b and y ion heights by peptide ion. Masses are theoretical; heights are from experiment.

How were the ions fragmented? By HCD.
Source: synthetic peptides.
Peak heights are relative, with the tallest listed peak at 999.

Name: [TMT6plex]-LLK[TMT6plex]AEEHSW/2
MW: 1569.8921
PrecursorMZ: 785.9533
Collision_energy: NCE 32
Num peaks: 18
205.097 30 y1
292.129 50 y2
343.254 140 b1
429.188 120 y3
442.820 40 b4++
456.338 80 b2
507.342 200 b5++
558.231 30 y4
571.863 539 b6++
640.392 999 b7++
683.908 619 b8++
813.596 120 b3
884.633 50 b4
1013.676 170 b5
1115.568 80 y7
1142.719 270 b6
1228.652 140 y8
1279.777 30 b7

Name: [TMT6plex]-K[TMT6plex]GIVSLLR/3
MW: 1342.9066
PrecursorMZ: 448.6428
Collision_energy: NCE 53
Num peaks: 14
175.119 999 y1
288.203 100 y2
294.218 80 b1++
322.728 480 b2++
379.270 609 b3++
401.287 50 y3
428.805 170 b4++
472.321 70 b5++
488.319 150 y4
587.388 50 y5
644.450 60 b2
700.472 30 y6
757.493 80 y7
856.602 10 b4

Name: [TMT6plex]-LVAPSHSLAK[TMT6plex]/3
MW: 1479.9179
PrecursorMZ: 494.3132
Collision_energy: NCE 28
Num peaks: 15
343.254 40 b1
376.276 360 y1
392.748 270 y5++
417.755 509 b6++
442.323 70 b2
447.313 679 y2
461.271 879 b7++
484.790 60 y7++
513.360 280 b3
517.813 120 b8++
553.332 110 b9++
560.397 659 y3
610.413 50 b4
647.429 999 y4
697.445 639 b5

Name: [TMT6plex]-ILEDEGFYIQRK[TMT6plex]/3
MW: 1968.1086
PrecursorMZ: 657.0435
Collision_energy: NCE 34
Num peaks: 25
266.692 10 y2++
330.721 20 y3++
343.254 260 b1
376.276 180 y1
387.263 30 y4++
456.338 90 b2
468.795 30 y5++
532.377 10 y2
542.329 20 y6++
570.840 480 y7++
585.381 100 b3
635.361 999 y8++
660.435 30 y3
692.875 160 y9++
700.408 410 b4
757.396 120 y10++
773.519 20 y4
797.427 50 b11++
813.938 410 y11++
829.450 110 b5
886.472 170 b6
936.583 10 y5
1033.540 150 b7
1196.604 70 b8
1384.742 10 y9

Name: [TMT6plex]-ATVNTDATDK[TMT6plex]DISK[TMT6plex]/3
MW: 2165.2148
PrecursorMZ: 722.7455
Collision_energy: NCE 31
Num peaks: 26
301.207 210 b1
376.276 80 y1
402.255 130 b2
463.308 140 y2
501.323 110 b3
524.842 999 y5++
576.392 340 y3
582.355 70 y6++
615.366 70 b4
632.879 60 y7++
668.398 759 y8++
691.419 80 y4
725.911 40 y9++
738.409 60 b10++
776.435 50 y10++
795.922 390 b11++
831.441 370 b6
833.457 160 y11++
852.464 60 b12++
882.991 70 y12++
895.980 30 b13++
933.515 160 y13++
1003.526 20 b8
1048.677 20 y5
1118.553 250 b9
1163.704 10 y6

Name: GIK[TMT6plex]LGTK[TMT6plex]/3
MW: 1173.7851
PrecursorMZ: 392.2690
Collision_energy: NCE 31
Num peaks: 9
171.113 230 b2
264.689 70 b3++
376.276 450 y1
477.323 420 y2
502.847 559 y5++
528.371 999 b3
534.345 879 y3
641.455 20 b4
647.429 150 y4

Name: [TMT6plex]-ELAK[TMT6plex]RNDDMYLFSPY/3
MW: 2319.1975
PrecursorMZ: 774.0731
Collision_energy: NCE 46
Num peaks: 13
182.081 80 y1
279.134 999 y2
359.213 200 b1
366.166 40 y3
450.800 60 b4++
472.297 100 b2
528.850 30 b5++
543.334 60 b3
585.872 30 b6++
643.385 170 b7++
700.899 549 b8++
766.419 80 b9++
847.950 40 b10++

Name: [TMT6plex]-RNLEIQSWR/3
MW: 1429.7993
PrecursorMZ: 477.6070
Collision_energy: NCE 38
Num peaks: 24
175.119 819 y1
193.639 243 b1++
224.619 13 y3++
250.661 333 b2++
307.203 90 b3++
361.198 192 y2
371.724 999 b4++
386.271 51 b1
428.266 269 b5++
448.230 640 y3
466.253 26 y7++
492.295 871 b6++
500.314 26 b2
535.811 448 b7++
576.289 884 y4
613.398 38 b3
689.373 653 y5
742.441 192 b4
818.416 205 y6
855.525 77 b5
931.500 115 y7
983.584 38 b6
1045.542 51 y8
1070.616 38 b7